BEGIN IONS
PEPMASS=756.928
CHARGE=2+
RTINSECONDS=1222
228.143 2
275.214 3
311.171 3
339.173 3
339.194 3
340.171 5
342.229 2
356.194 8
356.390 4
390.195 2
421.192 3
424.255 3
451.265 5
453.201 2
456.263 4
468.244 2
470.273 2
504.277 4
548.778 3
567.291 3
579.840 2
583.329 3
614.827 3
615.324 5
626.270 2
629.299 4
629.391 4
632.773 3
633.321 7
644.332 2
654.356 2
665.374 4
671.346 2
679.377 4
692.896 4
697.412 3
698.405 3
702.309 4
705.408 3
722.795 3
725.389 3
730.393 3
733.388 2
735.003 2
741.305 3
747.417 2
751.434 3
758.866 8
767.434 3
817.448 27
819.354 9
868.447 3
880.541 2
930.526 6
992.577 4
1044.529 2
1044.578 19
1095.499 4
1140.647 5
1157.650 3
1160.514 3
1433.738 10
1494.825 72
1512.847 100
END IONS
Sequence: QNLINLAIENDKK
Chance of being right: 99%
Also possible: -
Modifications: none
Bond coverage: 8 of 12
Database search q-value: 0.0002
Protein: Rhoptry neck protein 5, putative (PBANKA_0713100, A0A509AHG8)
Residues: 426-438
Order not shown by the fragments: N2-L3, N10-K13
Annotated peaks: 1512.847 [precursor+]; 817.448 [y7+]; 1044.578 [y9+]; 356.194 [b3+]; 633.321 [y5+]; 930.526 [y8+]; 451.265 [b4-H2O+]; 1140.647 [y10-NH3+]; 692.896 [y12++]; 679.377 [b6-NH3+]; 504.277 [y4+]; 583.329 [b5+]; 1157.650 [y10+]; 767.434 [b7+]; 339.173 [b3-NH3+]; 880.541 [b8+]

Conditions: The digest was prepared with trypsin. What were the spectra measured on? timsTOF Pro.